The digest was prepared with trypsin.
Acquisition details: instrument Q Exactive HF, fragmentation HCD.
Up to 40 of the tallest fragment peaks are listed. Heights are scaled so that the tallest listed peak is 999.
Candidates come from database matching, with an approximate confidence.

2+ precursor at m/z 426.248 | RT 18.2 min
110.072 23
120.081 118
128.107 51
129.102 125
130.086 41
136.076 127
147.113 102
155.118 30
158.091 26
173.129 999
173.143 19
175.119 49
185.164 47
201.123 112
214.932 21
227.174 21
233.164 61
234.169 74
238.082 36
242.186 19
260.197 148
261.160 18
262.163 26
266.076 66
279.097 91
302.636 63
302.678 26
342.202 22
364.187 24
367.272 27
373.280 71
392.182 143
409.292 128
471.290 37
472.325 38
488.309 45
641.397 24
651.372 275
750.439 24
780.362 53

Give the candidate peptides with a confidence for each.
TVYDILK
Reliability: firm
Alternative assignments: n/a

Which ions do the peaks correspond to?
147.113 y1; 260.197 y2; 373.280 y3; 488.309 y4; 651.372 y5; 750.439 y6; 201.123 b2; 364.187 b3; 129.102 y1-H2O; 130.086 y1-NH3; 242.186 y2-H2O; 173.129 a2; 227.174 internal IL; 279.097 internal YD; 342.202 internal DIL; 392.182 internal YDI; 136.076 Y immonium

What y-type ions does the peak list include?
y1, y2, y3, y4, y5 and y6.